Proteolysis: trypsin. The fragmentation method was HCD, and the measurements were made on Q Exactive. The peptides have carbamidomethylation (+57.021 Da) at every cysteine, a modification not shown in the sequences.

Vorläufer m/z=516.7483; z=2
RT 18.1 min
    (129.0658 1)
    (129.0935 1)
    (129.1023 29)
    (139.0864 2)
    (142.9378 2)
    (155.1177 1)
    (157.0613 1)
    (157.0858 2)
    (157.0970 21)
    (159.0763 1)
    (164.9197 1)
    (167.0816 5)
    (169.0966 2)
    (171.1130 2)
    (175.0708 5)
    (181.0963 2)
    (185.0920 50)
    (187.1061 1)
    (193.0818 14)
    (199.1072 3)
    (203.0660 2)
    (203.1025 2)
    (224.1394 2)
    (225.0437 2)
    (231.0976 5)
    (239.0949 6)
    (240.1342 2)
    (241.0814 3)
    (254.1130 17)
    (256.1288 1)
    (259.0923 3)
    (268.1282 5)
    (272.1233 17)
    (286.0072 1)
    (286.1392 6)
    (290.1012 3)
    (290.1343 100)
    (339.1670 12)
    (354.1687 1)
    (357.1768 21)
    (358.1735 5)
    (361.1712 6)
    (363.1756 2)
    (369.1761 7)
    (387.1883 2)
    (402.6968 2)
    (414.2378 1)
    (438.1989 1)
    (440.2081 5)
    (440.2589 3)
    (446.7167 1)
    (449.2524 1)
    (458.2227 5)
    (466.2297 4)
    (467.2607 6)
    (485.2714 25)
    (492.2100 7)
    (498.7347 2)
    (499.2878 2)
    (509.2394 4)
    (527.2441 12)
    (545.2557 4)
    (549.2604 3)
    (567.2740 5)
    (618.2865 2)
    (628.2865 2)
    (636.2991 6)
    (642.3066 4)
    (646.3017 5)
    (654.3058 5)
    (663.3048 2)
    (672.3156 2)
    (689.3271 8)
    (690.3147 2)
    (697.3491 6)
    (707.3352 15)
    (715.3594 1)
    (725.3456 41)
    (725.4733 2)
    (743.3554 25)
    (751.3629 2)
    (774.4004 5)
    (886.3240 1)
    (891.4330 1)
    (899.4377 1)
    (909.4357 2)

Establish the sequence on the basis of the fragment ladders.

For precursor m/z 516.7483 and charge 2+: neutral mass 1031.482 Da.

y series, read from the C-terminus, starting from water plus a proton (19.018):
y2 193.0818: +174.0640 = a mass that would fit S + S
y3 290.1343: +97.0525 = P
y4 361.1712: +71.0369 = A
y 646.3017: +285.1305 = possibly E + R, or V + W (order not shown)
y 774.4004: +128.0987 = K
Gap from the last y ion to MH+: 258.09 = a mass that would fit E + E

b ladder from the N-terminus, baseline proton = 1.007:
b2 259.0923: +258.0850 = a mass that would fit E + E
b3 387.1883: +128.0960 = K
b 672.3156: +285.1273 = possibly E + R (order not shown)
b 743.3554: +71.0398 = A
Subtracting water and the last b ion from MH+: 271.12 = possibly D + R (order not shown)

Putting the steps together: [258.0850]K[285.1273]AP[174.0640]. This is not a full sequence.

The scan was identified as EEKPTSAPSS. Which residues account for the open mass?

Gap 258.0850 -> EE (258.085)
Gap 285.1273 -> PTS (285.132)
Gap 174.0640 -> SS (174.064)
Peptide mass: 1031.477 Da (calculated).

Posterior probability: 0.99
Fragment assignments: 157.10 is int. PS-CO, 159.08 is int. SA, 167.08 is int. PS-H2O, 169.10 is int. AP, 171.11 is int. PT-CO, 175.07 is y2-H2O, 181.10 is int. PT-H2O, 185.09 is int. PS, 193.08 is y2, 199.11 is int. PT, 231.10 is a2, 241.08 is b2-H2O, 256.13 is int. SAP, 259.09 is b2, 268.13 is int. PTS-H2O, 272.12 is y3-H2O, 286.14 is int. PTS, 290.13 is y3, 357.18 is int. PTSA, 361.17 is y4, 363.18 is b7-H2O(2+), 369.18 is b3-H2O, 387.19 is b3, 414.24 is int. KPTS, 466.23 is b4-H2O, 567.27 is b5-H2O, 628.29 is y7-H2O, 646.30 is y7, 654.31 is b6-H2O, 672.32 is b6, 715.36 is a7, 725.35 is b7-H2O, 743.36 is b7, 774.40 is y8, 909.44 is b9-H2O